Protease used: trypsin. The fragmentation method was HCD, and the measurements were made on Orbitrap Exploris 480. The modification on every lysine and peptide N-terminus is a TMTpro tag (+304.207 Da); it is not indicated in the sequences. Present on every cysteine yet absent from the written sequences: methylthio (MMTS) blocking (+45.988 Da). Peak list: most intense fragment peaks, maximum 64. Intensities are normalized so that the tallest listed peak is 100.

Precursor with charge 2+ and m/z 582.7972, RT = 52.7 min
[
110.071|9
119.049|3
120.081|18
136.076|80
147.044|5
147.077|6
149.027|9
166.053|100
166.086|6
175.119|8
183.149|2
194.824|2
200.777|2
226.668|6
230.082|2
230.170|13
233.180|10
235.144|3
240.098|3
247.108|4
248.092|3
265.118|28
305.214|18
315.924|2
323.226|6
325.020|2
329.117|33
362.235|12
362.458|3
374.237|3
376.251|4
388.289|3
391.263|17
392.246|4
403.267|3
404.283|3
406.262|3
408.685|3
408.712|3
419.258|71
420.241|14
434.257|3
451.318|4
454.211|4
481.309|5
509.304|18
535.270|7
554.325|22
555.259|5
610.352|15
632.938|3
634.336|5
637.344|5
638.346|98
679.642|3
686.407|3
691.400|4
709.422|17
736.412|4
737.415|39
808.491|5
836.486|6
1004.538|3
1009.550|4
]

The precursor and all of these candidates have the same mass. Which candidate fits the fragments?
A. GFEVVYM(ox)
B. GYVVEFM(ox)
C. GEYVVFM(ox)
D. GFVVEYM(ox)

A

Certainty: 0.99
Peak annotations: 120.08 imm F, 136.08 imm Y, 166.05 y1, 265.12 y2-CH4SO, 305.21 cleaved tag, 329.12 y2, 362.24 b1, 481.31 a2, 509.30 b2, 610.35 a3, 638.35 b3, 709.42 a4, 737.42 b4, 808.49 a5, 836.49 b5